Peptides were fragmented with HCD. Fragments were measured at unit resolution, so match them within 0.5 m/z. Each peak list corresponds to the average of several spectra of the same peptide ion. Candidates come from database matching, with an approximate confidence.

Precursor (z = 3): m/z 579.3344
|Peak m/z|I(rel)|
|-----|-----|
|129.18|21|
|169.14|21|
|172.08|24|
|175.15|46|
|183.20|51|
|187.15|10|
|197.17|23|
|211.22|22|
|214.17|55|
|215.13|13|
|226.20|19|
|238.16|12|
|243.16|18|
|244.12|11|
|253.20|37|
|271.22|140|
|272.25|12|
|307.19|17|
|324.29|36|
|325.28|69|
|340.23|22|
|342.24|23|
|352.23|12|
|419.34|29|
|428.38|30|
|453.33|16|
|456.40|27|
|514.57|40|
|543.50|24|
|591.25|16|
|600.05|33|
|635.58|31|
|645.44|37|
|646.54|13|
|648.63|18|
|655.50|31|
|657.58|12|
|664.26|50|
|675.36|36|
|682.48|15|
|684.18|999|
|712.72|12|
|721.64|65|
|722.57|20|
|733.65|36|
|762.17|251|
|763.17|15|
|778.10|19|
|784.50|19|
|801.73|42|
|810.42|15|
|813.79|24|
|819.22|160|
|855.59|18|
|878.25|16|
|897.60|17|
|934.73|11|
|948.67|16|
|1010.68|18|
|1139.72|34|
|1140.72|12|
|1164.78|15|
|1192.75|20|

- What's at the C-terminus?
  It is arginine (R).

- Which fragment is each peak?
  175.15 -> y1 +R; 419.34 -> y3 +ML; 645.44 -> y5 +PE; 514.57 -> y8++ +LIR; 635.58 -> y10++ +IE; 684.18 -> y11++ +P; 733.65 -> y12++ +V; 762.17 -> y13++ +G; 819.22 -> y14++ +N; 214.17 -> b2 +VN; 271.22 -> b3 +G; 1139.72 -> y9-NH3; 197.17 -> b2-NH3; 253.20 -> b3-H2O; 646.54 -> y5 iso1; 1140.72 -> y9-NH3 iso1

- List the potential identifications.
  VNGVPIELIRPEMLR
Match confidence: very high, 99%
Alternative assignments: nothing close

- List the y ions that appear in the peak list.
  y1, y3, y5, y8, y10, y11, y12, y13 and y14.

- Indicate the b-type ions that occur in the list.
  b2 and b3.